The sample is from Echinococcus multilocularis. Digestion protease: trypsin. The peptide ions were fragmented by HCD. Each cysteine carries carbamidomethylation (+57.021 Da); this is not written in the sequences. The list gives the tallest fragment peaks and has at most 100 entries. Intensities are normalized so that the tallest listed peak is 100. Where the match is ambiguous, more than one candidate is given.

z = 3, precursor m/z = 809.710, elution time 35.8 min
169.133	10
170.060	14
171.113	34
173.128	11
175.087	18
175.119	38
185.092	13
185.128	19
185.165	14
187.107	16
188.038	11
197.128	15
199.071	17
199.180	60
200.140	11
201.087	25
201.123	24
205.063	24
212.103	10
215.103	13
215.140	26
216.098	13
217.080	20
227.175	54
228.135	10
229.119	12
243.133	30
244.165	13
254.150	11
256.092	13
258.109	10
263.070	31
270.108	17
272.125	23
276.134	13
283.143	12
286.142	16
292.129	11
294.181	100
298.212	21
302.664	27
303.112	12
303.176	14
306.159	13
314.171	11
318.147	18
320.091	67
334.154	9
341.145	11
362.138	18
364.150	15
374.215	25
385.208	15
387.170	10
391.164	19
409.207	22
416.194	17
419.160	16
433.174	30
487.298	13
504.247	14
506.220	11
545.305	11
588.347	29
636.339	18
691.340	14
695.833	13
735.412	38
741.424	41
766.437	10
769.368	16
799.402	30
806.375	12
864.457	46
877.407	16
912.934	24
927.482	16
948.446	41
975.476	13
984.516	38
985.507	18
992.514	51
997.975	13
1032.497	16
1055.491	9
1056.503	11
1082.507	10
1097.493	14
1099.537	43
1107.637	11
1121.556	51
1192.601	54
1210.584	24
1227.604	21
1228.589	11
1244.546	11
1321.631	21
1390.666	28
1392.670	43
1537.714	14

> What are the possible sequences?
IGM(+15.99)DVAASEFYQDGKYNLDFK (prob. 99%)

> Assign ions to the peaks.
y2	294.181
int. GM(+15.99)D	320.091
y9	1099.537
y16(2+)	948.446
y8	984.516
b2	171.113
b4	433.174
y6	799.402
y11	1390.666
y15(2+)	912.934
y10-17	1210.584
y3	409.207
y10	1227.604
y5	636.339
int. M(+15.99)DV	362.138
b3	318.147
y14(2+)	877.407
int. DVA	286.142
y12(2+)	769.368
int. GM(+15.99)DV	419.160
y7	927.482
int. SEF	364.150
y12	1537.714
y11(2+)	695.833
y17(2+)	997.975
int. YNLD	506.220
b3-64	254.150
y9-17	1082.507
y18(2+)	1055.491

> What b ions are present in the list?
b2, b3 and b4.